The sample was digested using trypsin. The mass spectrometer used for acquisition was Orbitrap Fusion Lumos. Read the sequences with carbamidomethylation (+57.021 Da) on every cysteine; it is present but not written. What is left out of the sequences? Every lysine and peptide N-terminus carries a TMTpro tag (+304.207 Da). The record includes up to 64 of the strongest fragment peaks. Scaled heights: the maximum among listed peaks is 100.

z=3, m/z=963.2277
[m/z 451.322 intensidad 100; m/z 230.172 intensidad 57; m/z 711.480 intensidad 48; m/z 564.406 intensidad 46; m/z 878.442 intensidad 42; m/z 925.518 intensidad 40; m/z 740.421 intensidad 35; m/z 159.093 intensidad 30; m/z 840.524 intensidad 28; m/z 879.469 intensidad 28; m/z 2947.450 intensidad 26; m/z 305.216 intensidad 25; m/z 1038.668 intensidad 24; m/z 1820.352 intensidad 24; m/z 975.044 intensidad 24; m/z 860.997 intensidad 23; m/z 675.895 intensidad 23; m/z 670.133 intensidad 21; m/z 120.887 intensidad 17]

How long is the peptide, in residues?
Peptide length = 17 residues.

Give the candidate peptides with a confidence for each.
* GVEEAKQELQEVVEFLK | 0.99

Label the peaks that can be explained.
305.216 -> whole tag; 451.322 -> y1; 564.406 -> y2; 675.895 -> b7^2; 711.480 -> y3; 740.421 -> b8^2; 840.524 -> y4; 860.997 -> b10^2; 925.518 -> b11^2; 975.044 -> b12^2; 1038.668 -> y6

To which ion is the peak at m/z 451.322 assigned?
The ion at m/z 451.322 is y1, corresponding to the last residue (K), charge 1+.

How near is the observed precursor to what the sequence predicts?
Expected m/z 963.2247; deviation +3.1 ppm.

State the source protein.
ATP-dependent zinc metalloprotease YME1L1 (Yme1l1, O88967), residues 285 to 301.

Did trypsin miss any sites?
The number of missed sites is 1: after K6.